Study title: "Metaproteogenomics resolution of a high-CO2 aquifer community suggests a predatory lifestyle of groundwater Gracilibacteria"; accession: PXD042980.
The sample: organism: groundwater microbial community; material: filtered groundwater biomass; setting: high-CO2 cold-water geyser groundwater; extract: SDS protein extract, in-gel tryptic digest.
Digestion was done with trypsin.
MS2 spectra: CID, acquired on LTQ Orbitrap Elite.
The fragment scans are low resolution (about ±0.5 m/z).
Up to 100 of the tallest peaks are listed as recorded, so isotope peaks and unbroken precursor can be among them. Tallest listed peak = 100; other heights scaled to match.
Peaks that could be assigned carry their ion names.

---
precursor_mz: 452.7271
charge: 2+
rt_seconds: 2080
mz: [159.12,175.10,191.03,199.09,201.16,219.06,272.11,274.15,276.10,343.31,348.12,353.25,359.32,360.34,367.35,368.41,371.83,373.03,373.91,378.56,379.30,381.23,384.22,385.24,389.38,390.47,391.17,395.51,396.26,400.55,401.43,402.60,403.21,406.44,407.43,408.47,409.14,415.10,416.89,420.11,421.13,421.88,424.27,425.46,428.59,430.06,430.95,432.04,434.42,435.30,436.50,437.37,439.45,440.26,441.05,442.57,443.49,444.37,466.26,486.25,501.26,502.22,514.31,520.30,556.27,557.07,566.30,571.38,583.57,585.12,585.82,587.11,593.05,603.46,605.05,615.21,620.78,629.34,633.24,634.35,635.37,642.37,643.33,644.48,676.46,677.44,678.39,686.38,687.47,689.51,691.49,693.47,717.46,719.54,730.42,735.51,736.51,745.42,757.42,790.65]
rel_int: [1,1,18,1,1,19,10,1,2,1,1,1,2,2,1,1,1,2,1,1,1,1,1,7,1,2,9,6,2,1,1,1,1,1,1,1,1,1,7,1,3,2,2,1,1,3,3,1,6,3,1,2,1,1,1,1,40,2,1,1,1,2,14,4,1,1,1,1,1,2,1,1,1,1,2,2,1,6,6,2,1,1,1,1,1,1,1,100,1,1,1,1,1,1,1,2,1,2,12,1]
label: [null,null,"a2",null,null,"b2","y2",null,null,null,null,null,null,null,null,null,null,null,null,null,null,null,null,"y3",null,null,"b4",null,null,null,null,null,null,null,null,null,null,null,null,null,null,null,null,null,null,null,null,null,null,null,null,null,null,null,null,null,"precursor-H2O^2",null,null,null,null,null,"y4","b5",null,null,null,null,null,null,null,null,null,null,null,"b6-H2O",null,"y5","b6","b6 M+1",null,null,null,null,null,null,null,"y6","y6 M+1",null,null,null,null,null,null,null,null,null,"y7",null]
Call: FAGDELPR (0.90)
Chemical formula: C40H61N11O13 | Monoisotopic mass: 903.4450 Da | Precursor mass error: -5.9 ppm | Bond coverage: 6 of 7 | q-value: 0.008